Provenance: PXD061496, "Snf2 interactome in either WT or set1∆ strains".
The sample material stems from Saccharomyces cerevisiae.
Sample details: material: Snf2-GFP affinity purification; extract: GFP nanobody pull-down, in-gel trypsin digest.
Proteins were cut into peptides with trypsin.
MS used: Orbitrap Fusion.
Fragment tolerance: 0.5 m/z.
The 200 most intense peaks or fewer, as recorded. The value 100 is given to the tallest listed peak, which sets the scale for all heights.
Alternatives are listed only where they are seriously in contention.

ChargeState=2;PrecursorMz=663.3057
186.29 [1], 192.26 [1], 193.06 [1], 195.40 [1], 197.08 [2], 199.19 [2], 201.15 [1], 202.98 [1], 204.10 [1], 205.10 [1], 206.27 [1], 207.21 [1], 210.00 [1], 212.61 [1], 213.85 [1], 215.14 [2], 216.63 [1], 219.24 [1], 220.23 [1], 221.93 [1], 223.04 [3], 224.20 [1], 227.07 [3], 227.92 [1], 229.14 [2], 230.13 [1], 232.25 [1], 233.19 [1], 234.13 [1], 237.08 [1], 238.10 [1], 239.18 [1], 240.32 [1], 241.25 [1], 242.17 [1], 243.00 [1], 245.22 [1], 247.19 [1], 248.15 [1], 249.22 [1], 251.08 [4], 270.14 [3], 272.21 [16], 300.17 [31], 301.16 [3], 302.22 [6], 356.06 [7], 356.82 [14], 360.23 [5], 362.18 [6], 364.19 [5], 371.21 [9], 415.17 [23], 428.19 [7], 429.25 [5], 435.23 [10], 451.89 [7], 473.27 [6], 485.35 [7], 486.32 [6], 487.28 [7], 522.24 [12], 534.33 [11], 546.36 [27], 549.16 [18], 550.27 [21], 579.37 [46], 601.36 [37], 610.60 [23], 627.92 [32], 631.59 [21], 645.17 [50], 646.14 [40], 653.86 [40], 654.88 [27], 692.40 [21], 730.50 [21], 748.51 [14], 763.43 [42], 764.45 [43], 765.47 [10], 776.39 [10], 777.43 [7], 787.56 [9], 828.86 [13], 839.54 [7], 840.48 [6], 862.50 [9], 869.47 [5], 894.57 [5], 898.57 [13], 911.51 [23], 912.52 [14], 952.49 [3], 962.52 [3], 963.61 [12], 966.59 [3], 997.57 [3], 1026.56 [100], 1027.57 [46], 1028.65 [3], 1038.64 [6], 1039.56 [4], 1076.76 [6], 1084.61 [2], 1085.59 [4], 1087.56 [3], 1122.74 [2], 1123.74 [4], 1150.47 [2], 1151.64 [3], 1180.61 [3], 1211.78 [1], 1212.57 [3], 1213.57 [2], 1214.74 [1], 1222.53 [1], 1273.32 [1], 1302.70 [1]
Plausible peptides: {"IE(+57.02)DFVDDM(+15.99)LR": "70%", "(+57.02)-IEDFVDDM(+15.99)LR": "20%"}
Source protein: SWI/SNF chromatin-remodeling complex subunit SNF5 (SNF5, P18480); Location: 488-497; Protein's organism: Saccharomyces cerevisiae
Peaks accounted for under the best match: 270.14 (y2-18) | 272.21 (a2) | 300.17 (b2) | 415.17 (b3) | 435.23 (y3) | 534.33 (a4) | 550.27 (y4) | 653.86 (precursor-18^2) | 764.45 (y6) | 765.47 (y6 iso1) | 776.39 (b6) | 911.51 (y7) | 912.52 (y7 iso1) | 1026.56 (y8) | 1027.57 (y8 iso1) | 1151.64 (b9) | 1212.57 (y9) | 1213.57 (y9 iso1)